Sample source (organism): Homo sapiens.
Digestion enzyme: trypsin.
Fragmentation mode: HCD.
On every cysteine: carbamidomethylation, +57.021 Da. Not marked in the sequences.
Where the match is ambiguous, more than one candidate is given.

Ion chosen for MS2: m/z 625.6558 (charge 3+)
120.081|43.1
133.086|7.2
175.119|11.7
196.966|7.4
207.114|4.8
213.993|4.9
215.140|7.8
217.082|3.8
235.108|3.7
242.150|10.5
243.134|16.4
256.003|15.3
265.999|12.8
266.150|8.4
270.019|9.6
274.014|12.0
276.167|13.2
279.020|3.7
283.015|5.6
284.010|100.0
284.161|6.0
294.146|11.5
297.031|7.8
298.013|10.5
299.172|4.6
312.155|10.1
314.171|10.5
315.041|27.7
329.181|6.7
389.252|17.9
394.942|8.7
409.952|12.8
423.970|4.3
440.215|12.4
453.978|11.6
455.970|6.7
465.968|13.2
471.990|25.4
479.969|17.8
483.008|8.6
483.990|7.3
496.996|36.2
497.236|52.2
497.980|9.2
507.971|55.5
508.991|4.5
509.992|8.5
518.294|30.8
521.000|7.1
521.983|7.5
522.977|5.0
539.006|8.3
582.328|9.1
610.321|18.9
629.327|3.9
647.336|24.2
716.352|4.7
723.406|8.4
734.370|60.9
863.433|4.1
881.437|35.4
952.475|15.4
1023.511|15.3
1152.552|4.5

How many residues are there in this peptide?
It contains 17 residues.

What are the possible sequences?
(pyro)-QSIQGILEAAFSEELTR
Reliability: confident

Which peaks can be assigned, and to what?
mz,ion
120.081,imm(F)
175.119,y1
207.114,FS-28 internal
215.140,LT internal
217.082,SE internal
235.108,FS internal
242.150,IQ internal
243.134,LE internal
276.167,y2
284.161,a3
294.146,b3-18
299.172,IQG internal
312.155,b3
314.171,LEA internal
329.181,SIQ internal
389.252,y3
440.215,b4
497.236,b5
518.294,y4
582.328,a6
610.321,b6
629.327,y5-18
647.336,y5
716.352,y6-18
723.406,b7
734.370,y6
863.433,y7-18
881.437,y7
952.475,y8
1023.511,y9
1152.552,y10

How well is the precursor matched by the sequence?
We calculate m/z 625.6547, so the error is +1.8 ppm.

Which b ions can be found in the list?
b3, b4, b5, b6 and b7.

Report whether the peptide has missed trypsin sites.
Zero.